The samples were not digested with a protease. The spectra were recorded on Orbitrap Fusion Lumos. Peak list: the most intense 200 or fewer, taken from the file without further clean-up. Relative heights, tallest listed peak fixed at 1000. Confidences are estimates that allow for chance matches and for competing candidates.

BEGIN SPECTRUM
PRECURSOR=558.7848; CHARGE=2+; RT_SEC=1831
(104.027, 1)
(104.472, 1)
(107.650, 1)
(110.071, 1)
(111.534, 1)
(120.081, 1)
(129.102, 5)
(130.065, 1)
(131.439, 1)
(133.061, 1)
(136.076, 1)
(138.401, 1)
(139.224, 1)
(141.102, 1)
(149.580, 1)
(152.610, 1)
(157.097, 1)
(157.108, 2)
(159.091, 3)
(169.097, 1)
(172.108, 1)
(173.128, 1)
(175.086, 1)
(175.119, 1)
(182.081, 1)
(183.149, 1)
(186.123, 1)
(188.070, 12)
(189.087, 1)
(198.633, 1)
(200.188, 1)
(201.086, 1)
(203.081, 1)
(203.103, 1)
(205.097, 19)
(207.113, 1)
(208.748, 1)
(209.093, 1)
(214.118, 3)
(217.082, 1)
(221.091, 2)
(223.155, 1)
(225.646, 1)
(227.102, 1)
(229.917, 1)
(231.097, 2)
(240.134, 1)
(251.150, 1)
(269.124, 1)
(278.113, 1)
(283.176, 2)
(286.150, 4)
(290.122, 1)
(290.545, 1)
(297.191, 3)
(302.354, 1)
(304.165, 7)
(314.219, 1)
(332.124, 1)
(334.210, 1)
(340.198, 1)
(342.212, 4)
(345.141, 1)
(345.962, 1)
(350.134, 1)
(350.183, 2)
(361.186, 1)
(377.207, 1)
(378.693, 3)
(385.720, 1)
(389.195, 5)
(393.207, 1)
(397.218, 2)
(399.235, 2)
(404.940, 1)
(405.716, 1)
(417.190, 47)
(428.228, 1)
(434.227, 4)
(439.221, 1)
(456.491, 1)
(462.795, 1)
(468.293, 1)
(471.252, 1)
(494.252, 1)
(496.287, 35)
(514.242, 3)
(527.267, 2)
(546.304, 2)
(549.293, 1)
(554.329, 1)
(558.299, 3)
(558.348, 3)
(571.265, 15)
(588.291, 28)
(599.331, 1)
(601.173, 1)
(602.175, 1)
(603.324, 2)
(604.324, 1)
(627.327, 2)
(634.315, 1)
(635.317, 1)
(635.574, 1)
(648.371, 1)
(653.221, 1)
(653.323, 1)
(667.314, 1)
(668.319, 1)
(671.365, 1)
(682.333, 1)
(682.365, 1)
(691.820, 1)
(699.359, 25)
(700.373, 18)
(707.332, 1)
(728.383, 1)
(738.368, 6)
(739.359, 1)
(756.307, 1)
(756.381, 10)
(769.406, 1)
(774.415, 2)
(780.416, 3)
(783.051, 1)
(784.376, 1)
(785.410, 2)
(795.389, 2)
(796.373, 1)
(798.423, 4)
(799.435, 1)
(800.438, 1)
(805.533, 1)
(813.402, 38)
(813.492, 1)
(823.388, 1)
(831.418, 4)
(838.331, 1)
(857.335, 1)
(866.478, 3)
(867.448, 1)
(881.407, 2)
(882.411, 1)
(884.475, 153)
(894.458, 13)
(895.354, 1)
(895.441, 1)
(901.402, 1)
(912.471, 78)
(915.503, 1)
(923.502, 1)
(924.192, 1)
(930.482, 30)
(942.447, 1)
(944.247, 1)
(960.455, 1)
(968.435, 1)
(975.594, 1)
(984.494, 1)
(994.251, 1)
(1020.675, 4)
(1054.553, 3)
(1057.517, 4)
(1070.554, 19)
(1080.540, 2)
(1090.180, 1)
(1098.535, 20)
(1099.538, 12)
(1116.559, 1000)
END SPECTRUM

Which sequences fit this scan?
REMPGKGGVW (0.99)

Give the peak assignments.
205.097 -> y1 +W; 304.165 -> y2 +V; 361.186 -> y3 +G; 546.304 -> y5 +KG; 603.324 -> y6 +G; 700.373 -> y7 +P; 831.418 -> y8 +M; 960.455 -> y9 +E; 286.150 -> b2 +RE; 417.190 -> b3 +M; 514.242 -> b4 +P; 571.265 -> b5 +G; 699.359 -> b6 +K; 350.183 -> b6(2+); 756.381 -> b7 +G; 378.693 -> b7(2+); 813.402 -> b8 +G; 912.471 -> b9 +V; 942.447 -> y9-H2O; 269.124 -> b2-NH3; 682.333 -> b6-NH3; 738.368 -> b7-H2O; 739.359 -> b7-NH3; 795.389 -> b8-H2O; 796.373 -> b8-NH3; 894.458 -> b9-H2O; 895.441 -> b9-NH3; 389.195 -> a3; 671.365 -> a6; 728.383 -> a7; 785.410 -> a8; 884.475 -> a9; 1116.559 -> parent; 159.091 -> imm. W; 604.324 -> y6 iso1